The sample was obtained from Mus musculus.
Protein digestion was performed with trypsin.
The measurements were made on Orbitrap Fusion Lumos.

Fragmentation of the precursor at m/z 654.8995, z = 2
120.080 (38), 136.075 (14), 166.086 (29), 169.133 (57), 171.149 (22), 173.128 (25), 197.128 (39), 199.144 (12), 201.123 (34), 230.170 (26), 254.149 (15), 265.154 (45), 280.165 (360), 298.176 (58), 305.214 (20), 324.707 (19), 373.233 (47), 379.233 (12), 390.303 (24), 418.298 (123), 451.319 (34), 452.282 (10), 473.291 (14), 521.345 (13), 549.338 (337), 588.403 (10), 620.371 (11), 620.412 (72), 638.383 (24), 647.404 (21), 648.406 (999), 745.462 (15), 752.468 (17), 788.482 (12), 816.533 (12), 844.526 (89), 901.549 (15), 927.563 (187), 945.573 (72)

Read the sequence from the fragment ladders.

Precursor (2+) at m/z 654.8995: neutral mass 1307.784 Da.

Start at 1.007 (a proton) and follow the b series from the N-terminus:
b1 418.298: +417.291 = L/I with the terminal +304.21
b2 549.338: +131.040 = M
b3 648.406: +99.068 = V
b4 745.462: +97.056 = P
b5 844.526: +99.064 = V
b6 945.573: +101.047 = T
From the end of the b ladder to the whole peptide (MH+, less water): 345.21 = an unassigned stretch

Partial sequence: [+304.2071]-LMVPVT[gap 345.21]. Read L as L or I.

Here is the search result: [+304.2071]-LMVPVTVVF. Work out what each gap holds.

VVF weighs 345.205, for the gap of 345.21.
Its calculated mass is 1307.785 Da, and the precursor gives 1307.784.

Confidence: high
Peaks accounted for: y_1 at 166.086, y_2 at 265.154, b_1 at 418.298, b_2 at 549.338, b_3 at 648.406, b_4 at 745.462, b_5 at 844.526, b_6 at 945.573, b_6-H2O at 927.563, a_1 at 390.303, a_2 at 521.345, a_3 at 620.412, a_5 at 816.533, internal-VP-CO at 169.133, internal-VV-CO at 171.149, internal-VT-CO at 173.128, internal-VP at 197.128, internal-VV at 199.144, internal-VT at 201.123, internal-PVT-H2O at 280.165, internal-PVT at 298.176, F immonium at 120.080, tag ion at 305.214